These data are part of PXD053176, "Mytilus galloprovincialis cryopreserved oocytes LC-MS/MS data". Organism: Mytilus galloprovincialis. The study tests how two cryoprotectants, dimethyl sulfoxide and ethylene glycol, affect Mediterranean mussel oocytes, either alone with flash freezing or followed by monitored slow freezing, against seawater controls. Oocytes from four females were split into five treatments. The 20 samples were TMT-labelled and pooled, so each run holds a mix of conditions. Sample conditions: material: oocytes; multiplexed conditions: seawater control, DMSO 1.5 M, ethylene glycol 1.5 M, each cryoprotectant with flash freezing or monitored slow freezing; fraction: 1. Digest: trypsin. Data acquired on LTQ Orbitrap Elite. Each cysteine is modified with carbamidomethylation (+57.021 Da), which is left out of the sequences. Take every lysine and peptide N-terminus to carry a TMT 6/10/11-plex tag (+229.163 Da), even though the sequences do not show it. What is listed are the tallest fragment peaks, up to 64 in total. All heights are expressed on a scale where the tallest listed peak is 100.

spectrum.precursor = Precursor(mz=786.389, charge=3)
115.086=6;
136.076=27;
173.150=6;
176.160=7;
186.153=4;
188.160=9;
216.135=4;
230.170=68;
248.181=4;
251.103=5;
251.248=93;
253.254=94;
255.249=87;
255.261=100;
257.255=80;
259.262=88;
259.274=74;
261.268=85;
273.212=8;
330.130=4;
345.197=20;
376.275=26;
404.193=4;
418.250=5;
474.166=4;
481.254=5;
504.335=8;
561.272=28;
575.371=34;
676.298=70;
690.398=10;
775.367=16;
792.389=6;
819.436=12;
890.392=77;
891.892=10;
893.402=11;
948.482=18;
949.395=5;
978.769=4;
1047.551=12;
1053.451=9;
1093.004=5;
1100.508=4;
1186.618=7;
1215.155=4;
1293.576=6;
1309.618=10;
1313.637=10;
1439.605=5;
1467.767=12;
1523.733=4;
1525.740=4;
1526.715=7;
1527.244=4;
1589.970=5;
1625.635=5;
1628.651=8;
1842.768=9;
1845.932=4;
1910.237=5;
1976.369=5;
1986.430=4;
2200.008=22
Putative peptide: DTDDVDYTRVEEDAQK
Confidence in the match: very strong, 99%
Mods: only the fixed ones; Intensity explained: 34%; Cleavages seen: 13 of 15; Species: Mytilus galloprovincialis
Fragment annotation:
y1 376.275
y2 504.335
y3 575.371
y4 690.398
y5 819.436
y6 948.482
y7 1047.551
y10 1467.767
b1 345.197
b3 561.272
b4 676.298
b5 775.367
b6 890.392
b7 1053.451
b13(2+) 891.892
y8-NH3 1186.618
b9-NH3 1293.576
a2 418.250
internal DDV 330.130
imm(Y) 136.076
tag ion 230.170